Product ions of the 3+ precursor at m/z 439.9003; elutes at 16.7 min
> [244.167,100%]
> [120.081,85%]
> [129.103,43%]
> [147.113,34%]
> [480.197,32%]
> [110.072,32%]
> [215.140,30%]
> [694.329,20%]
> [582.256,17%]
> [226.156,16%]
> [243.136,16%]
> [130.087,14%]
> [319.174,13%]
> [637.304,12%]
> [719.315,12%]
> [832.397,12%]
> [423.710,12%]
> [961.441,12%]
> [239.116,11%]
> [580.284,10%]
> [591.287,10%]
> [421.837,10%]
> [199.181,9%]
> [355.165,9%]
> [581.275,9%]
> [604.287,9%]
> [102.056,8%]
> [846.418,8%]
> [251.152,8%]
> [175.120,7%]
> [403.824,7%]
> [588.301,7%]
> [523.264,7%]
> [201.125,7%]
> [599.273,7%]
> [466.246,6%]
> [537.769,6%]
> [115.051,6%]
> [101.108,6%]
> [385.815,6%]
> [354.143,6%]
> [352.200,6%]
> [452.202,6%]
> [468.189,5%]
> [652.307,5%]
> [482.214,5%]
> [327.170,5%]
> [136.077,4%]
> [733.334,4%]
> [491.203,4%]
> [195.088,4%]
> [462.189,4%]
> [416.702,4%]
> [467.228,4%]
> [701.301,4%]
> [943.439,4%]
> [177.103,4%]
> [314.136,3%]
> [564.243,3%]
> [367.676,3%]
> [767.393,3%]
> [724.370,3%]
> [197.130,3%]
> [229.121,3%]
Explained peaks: 147.11 -> y1, 244.17 -> y2, 724.37 -> y6, 243.14 -> b2, 846.42 -> b7, 423.71 -> b7++, 537.77 -> b9++, 129.10 -> y1-H2O, 130.09 -> y1-NH3, 226.16 -> y2-H2O, 215.14 -> a2, 352.20 -> int(LHT), 354.14 -> int(THD), 467.23 -> int(THDI), 491.20 -> int(HTHD), 101.11 -> immonium K, 102.06 -> immonium E, 110.07 -> immonium H
Top candidate: LELHTHDIDPK
Confidence: 99%
Mods: none
Formula: C58H92N16O19
Calculated monoisotopic mass: 1316.6725 Da
Bond coverage: 5 of 10
Protein match: Putative pterin-4-alpha-carbinolamine dehydratase (YHL018W, P38744)
Location: 83-93
Species: Saccharomyces cerevisiae
Measured neutral mass: 1316.679 Da
Order not fixed by the main ion series: L1-E2, L3-T5, H6-D7, I8-D9
Looks chimeric with: HGGGGGGFGGGGFGSR (3+, m/z 440.87): 175.12 -> y1, 195.09 -> b2, 319.17 -> y3, 466.25 -> y4, 480.20 -> b7, 523.26 -> y5, 580.28 -> y6, 694.33 -> y8

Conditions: organism=Saccharomyces cerevisiae. Sample details: material: mitochondria; genotype: fmp40 deletion; method: Orbitrap Exploris 480, DDA positive mode. The proteins underwent trypsin digestion. These are HCD spectra.